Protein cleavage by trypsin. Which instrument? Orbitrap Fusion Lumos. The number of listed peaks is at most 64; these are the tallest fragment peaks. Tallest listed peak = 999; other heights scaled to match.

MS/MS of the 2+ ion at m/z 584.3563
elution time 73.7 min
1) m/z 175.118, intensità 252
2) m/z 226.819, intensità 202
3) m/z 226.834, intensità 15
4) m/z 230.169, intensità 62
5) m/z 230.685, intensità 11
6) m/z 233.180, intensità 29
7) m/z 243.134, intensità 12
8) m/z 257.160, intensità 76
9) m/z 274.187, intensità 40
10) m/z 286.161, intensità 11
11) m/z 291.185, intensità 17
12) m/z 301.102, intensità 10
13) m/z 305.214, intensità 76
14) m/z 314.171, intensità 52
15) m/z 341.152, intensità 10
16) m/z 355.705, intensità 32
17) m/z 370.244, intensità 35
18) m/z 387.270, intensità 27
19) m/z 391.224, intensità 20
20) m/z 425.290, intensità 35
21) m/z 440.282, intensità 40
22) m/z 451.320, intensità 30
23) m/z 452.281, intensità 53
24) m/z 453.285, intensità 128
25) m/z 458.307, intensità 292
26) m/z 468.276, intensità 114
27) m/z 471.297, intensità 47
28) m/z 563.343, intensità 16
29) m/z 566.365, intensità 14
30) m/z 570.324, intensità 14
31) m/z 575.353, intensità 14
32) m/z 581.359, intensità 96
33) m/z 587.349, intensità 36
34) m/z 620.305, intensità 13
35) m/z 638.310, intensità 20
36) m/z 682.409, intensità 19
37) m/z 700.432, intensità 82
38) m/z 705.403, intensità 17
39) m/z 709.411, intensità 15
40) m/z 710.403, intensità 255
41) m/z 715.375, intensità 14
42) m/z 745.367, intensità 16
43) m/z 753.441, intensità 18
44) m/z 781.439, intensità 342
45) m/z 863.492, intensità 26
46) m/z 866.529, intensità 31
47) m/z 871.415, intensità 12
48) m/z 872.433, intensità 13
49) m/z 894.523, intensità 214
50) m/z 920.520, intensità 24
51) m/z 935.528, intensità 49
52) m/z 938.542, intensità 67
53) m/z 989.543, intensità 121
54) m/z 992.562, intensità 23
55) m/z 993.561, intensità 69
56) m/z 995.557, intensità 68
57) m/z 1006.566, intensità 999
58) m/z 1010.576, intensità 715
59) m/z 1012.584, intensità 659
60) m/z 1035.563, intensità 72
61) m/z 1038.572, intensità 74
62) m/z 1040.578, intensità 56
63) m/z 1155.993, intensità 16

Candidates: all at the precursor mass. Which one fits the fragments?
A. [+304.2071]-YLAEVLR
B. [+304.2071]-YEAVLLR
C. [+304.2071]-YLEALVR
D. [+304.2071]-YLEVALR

[+304.2071]-YLEALVR, option C. Number of matched b and y ions: 7 for A, 3 for B, 11 for C and 7 for D.

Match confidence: confident, 99%
Annotated peaks: y1 = 175.12, y2 = 274.19, y3 = 387.27, y4 = 458.31, y5 = 587.35, y6 = 700.43, b1 = 468.28, b2 = 581.36, b3 = 710.40, b4 = 781.44, b5 = 894.52, y2-NH3 = 257.16, y3-NH3 = 370.24, y5-NH3 = 570.32, a1 = 440.28, a3 = 682.41, a4 = 753.44, a5 = 866.53, p-H2O²⁺ = 575.35, int(LEA) = 314.17, intact tag = 305.21